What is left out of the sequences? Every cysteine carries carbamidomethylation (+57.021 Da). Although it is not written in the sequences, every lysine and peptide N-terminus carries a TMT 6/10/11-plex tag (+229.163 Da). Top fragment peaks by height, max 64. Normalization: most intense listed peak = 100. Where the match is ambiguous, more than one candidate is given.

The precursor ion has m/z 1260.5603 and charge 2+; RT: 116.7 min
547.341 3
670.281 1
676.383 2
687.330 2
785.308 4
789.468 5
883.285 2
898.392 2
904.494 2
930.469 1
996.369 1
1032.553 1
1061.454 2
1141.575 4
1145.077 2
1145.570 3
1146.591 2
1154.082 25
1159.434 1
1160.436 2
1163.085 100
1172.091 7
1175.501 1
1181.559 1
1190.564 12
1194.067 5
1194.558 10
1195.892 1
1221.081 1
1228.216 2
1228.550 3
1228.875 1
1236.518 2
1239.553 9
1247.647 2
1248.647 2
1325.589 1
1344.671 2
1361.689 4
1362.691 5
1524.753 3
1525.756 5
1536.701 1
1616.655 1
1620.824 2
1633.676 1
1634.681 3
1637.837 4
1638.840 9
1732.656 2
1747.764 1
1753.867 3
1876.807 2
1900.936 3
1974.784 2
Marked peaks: 547.34 = y3 +GNK | 676.38 = y4 +E | 789.47 = y5 +I | 904.49 = y6 +D | 1032.55 = y7 +Q | 1146.59 = y8 +N | 1247.65 = y9 +T | 1361.69 = y10 +N | 1524.75 = y11 +Y | 1637.84 = y12 +L | 883.29 = b5 | 996.37 = b6 +L | 1159.43 = b7 +Y | 1344.67 = y10-17 | 670.28 = b4-98 | 785.31 = b5-98 | 898.39 = b6-98 | 1061.45 = b7-98 | 1175.50 = b8-98 | 1633.68 = b12-98 | 1160.44 = b7 M+1 | 1248.65 = y9 M+1 | 1362.69 = y10 M+1
Proposed peptide: S[+79.9663]GS[+79.9663]FDLYNTNQDIEGNK
Confidence: 0.99
Theoretical neutral mass: 2519.1024 Da; Error: +1.4 ppm; Matched intensity: 19%; Backbone bonds with an ion: 10 of 16; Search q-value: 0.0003; Organism: Plasmodium falciparum; Stretches of unproven order: S1-D5, G15-K17

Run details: The specimen is from Plasmodium falciparum 3D7. Conditions of this sample: strain: 3D7 DiCre PP7-HA:loxP; material: schizonts (saponin-lysed parasite pellet); medium: RPMI 1640 with Albumax II in human erythrocytes; extract: SMOAC phosphopeptide enrichment, basic reversed-phase fractionation; tmt channels: vehicle (DMSO) vs rapamycin-induced PP7 disruption, 5 each; fraction: fraction 4. Digested with trypsin. Precursors were fragmented using CID; instrument: Orbitrap Eclipse.